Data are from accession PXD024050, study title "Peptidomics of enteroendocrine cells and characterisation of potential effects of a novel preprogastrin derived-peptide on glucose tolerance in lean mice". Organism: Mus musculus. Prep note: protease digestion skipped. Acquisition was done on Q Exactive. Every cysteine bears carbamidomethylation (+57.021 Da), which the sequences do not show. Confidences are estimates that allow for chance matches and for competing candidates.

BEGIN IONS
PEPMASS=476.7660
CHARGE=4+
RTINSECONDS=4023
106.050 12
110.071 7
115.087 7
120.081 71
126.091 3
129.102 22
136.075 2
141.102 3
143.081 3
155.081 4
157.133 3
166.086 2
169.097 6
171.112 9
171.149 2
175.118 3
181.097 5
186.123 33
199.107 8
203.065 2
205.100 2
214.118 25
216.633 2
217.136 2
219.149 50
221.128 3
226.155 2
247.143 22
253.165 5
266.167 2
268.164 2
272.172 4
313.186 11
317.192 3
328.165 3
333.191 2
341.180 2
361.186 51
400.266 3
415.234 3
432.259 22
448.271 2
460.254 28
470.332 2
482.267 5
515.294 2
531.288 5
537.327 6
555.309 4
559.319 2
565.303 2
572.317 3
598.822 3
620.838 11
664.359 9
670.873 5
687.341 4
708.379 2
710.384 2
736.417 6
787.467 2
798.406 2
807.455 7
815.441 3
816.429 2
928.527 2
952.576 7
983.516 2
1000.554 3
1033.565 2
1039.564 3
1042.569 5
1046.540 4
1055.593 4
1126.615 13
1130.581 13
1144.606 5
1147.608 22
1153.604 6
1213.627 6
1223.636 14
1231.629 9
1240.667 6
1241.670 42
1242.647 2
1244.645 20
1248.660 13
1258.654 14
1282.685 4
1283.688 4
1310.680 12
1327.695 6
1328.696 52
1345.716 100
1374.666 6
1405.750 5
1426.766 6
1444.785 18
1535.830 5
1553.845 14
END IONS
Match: FVNVVPTFGKKKGPNANS - secure
Mods: none
Elemental formula: C87H138N24O24
Precursor error: +1.7 ppm
Cleavages seen: 11 of 17
Protein: Ubiquitin-like FUBI-ribosomal protein eS30 fusion protein (Fau, P62862)
Position in protein: 116-133
Protein's organism: Mus musculus
Residues the ladder does not order: F1-V2, G9-K10, K12-N15, A16-N17
What each peak is: 106.050: y1; 120.081: Imm-F; 155.081: internal GP; 171.112: internal PT-CO; 181.097: internal PT-H2O; 186.123: internal GK; 199.107: internal PT; 203.065: y2-NH3; 214.118: internal VN; 219.149: a2; 247.143: b2; 313.186: internal VNV; 333.191: a3; 361.186: b3; 432.259: a4; 460.254: b4; 482.267: y14 3+; 515.294: y15 3+; 531.288: internal PTFGK; 559.319: b5; 565.303: y11-H2O 2+; 664.359: y13-H2O 2+; 687.341: y7; 798.406: y8-NH3; 807.455: b15 2+; 815.441: y8; 983.516: y10-NH3; 1000.554: y10; 1130.581: y11-NH3; 1147.608: y11; 1231.629: y12-NH3; 1248.660: y12; 1327.695: y13-H2O; 1328.696: y13-NH3; 1345.716: y13; 1426.766: y14-H2O; 1444.785: y14